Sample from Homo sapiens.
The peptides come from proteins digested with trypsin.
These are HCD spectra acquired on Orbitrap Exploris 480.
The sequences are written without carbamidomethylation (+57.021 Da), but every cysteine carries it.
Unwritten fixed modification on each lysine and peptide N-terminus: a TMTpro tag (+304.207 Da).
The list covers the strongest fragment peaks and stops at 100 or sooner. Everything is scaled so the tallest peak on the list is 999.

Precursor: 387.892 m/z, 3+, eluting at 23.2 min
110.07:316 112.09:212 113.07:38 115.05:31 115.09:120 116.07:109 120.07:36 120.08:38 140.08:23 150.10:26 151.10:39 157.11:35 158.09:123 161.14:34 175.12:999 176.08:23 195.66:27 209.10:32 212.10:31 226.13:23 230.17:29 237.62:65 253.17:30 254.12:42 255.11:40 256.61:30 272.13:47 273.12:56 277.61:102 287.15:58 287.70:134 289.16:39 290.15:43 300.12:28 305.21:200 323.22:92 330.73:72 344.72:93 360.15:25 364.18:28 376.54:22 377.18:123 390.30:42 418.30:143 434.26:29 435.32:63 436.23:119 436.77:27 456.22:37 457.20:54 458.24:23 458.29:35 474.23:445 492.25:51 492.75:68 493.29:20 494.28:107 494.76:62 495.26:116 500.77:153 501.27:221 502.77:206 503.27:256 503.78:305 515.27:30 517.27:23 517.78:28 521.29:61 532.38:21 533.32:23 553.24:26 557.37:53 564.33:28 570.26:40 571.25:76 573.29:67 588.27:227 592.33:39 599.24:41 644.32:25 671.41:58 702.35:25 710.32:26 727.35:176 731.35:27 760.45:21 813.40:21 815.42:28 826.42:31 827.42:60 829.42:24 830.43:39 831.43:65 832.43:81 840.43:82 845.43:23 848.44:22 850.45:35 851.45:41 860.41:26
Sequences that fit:
* LRNPSDR: 0.99
Modified residues: only the fixed ones | Formula: C42[13C]7H85N15[15N]2O15 | Explained intensity: 47% | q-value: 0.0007 | Source protein: Vesicle-associated membrane protein-associated protein A (VAPA, Q9P0L0) | Residues: 39-45 | Order taken from the database: none
Peaks accounted for: 175.12 (y1) | 290.15 (y2) | 377.18 (y3) | 474.23 (y4) | 237.62 (y4++) | 588.27 (y5) | 418.30 (b1) | 287.70 (b2++) | 344.72 (b3++) | 436.77 (b5++) | 494.28 (b6++) | 157.11 (y1-H2O) | 158.09 (y1-NH3) | 272.13 (y2-H2O) | 273.12 (y2-NH3) | 360.15 (y3-NH3) | 456.22 (y4-H2O) | 457.20 (y4-NH3) | 570.26 (y5-H2O) | 571.25 (y5-NH3) | 727.35 (y6-NH3) | 364.18 (y6-NH3++) | 557.37 (b2-NH3) | 671.41 (b3-NH3) | 390.30 (a1) | 212.10 (internal NP) | 300.12 (internal PSD) | 112.09 (R-NH3 immonium) | 305.21 (cleaved tag)